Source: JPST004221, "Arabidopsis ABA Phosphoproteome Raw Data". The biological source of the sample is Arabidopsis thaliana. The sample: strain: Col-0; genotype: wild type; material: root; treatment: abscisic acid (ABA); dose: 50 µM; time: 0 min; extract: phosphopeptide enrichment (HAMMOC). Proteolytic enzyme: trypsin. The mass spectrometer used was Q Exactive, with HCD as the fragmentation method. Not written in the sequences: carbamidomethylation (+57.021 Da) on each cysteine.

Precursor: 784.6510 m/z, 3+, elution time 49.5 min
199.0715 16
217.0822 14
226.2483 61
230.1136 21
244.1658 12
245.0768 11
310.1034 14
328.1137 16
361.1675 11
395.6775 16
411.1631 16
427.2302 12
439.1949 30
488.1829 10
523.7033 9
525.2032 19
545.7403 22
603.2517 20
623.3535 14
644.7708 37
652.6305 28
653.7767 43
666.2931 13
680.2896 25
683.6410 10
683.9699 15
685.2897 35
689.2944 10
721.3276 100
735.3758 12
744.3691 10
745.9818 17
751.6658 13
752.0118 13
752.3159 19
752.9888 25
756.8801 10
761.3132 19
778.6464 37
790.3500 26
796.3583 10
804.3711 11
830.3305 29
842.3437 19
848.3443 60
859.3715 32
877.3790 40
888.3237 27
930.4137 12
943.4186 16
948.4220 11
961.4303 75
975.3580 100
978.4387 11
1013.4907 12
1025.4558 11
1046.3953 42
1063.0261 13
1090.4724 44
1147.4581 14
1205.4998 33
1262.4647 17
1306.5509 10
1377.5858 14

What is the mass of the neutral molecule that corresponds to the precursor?
Mass (neutral) 2350.931 Da, computed as (m/z − 1.00728) × 3.

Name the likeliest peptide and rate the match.
KICEDDSLEDTASS[Phospho]PVNS[Phospho]PK
P(correct): 0.99
Next best: none

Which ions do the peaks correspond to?
199.0715 (int. DT-H2O), 217.0822 (int. DT), 244.1658 (y2), 245.0768 (int. ED), 361.1675 (y6^2), 395.6775 (y7-H3PO4^2), 411.1631 (y3), 427.2302 (y4-H3PO4), 439.1949 (y8-H3PO4^2), 488.1829 (y8^2), 523.7033 (y9^2), 525.2032 (y4), 545.7403 (b9^2), 603.2517 (b10^2), 623.3535 (y6-H3PO4), 644.7708 (b11-H2O^2), 653.7767 (b11^2), 680.2896 (b12-H2O^2), 689.2944 (b12^2), 721.3276 (y6), 761.3132 (b6), 778.6464 (p-H2O^3), 790.3500 (y7-H3PO4), 830.3305 (b7-H2O), 848.3443 (b7), 877.3790 (y8-H3PO4), 888.3237 (y7), 943.4186 (b8-H2O), 948.4220 (y9-H3PO4), 961.4303 (b8), 975.3580 (y8), 1046.3953 (y9), 1090.4724 (b9), 1205.4998 (b10), 1262.4647 (y11), 1306.5509 (b11), 1377.5858 (b12)